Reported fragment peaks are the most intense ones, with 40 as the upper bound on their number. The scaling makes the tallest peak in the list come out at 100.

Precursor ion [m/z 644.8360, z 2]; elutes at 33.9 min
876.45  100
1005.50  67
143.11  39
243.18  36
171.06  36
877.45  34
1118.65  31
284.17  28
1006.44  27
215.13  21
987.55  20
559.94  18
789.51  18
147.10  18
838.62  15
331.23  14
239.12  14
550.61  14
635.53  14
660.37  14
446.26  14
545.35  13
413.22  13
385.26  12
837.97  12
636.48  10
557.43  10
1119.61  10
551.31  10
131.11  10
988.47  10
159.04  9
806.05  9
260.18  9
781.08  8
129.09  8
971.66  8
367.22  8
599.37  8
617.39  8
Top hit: GLLESEDVDAIK
Confidence: near certain
Modified residues: none
Formula: C55H93N13O22
Calculated mass: 1287.6558 Da
Precursor mass error: +1.3 ppm
Share of listed intensity explained: 74%
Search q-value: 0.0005
Source protein: Chaperone protein DnaK (dnaK, Q72DW8)
Residues the ladder does not order: G1-L2
Ions assigned: [(147.10, "y_1"), (260.18, "y_2"), (331.23, "y_3"), (446.26, "y_4"), (545.35, "y_5"), (660.37, "y_6"), (789.51, "y_7"), (876.45, "y_8"), (1005.50, "y_9"), (1118.65, "y_10"), (559.94, "y_10++"), (171.06, "b_2"), (284.17, "b_3"), (413.22, "b_4"), (129.09, "y_1-H2O"), (243.18, "y_2-NH3"), (987.55, "y_9-H2O"), (143.11, "a_2"), (385.26, "a_4"), (877.45, "y_8 isotope"), (1006.44, "y_9 isotope"), (1119.61, "y_10 isotope")]

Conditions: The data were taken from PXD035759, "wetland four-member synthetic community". The sample: organism: Ruminiclostridium cellulolyticum + Desulfovibrio vulgaris + Methanospirillum hungatei + Methanosaeta concilii; strain: H10 + Hildenborough + JF-1 + GP6; material: cells (quad-culture cell pellet); medium: modified VM medium with 10 g/L cellulose. The enzyme used for digestion was trypsin. The measurements used LTQ Orbitrap Elite as the mass spectrometer and HCD for fragmentation. The fragment scans are low resolution (about ±0.5 m/z).